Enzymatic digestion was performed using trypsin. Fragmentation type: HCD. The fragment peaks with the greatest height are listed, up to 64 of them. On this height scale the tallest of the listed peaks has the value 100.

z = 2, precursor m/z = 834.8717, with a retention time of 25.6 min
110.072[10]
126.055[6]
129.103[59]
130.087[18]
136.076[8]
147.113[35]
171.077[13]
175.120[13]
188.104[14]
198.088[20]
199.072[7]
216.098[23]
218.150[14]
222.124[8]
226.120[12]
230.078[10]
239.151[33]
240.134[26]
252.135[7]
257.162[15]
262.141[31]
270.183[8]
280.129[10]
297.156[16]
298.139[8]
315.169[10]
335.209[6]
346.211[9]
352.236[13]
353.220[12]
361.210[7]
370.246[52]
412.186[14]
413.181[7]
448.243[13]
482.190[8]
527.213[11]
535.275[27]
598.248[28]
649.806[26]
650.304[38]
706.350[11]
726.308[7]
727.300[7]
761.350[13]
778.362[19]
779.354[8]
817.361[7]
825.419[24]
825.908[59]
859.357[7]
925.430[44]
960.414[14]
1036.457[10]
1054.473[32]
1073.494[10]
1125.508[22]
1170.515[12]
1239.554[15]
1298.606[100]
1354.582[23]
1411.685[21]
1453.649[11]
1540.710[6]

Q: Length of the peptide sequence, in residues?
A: A total of 15 residues.

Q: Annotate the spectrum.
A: 147.113 [y1 +K] | 262.141 [y2 +D] | 361.210 [y3 +V] | 448.243 [y4 +S] | 535.275 [y5 +S] | 650.304 [y6 +D] | 778.362 [y7 +Q] | 925.430 [y8 +F] | 1054.473 [y9 +E] | 1125.508 [y10 +A] | 1239.554 [y11 +N] | 1354.582 [y12 +D] | 1453.649 [y13 +V] | 216.098 [b2 +QS] | 315.169 [b3 +V] | 129.103 [y1-18] | 130.087 [y1-17] | 1036.457 [y9-18] | 198.088 [b2-18] | 199.072 [b2-17] | 297.156 [b3-18] | 298.139 [b3-17] | 412.186 [b4-18] | 527.213 [b5-17] | 598.248 [b6-17] | 726.308 [b7-18] | 188.104 [a2] | 230.078 [int(DN)]

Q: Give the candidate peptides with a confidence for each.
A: QSVDNAEFQDSSVDK
Probability correct: 0.99

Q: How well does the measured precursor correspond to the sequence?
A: Referenced to the computed m/z of 834.8710, the error is +0.8 ppm.

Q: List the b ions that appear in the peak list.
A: b2 and b3.

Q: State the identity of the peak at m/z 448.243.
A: m/z 448.243 corresponds to y4, i.e. the last 4 residues (SVDK), charge 1+.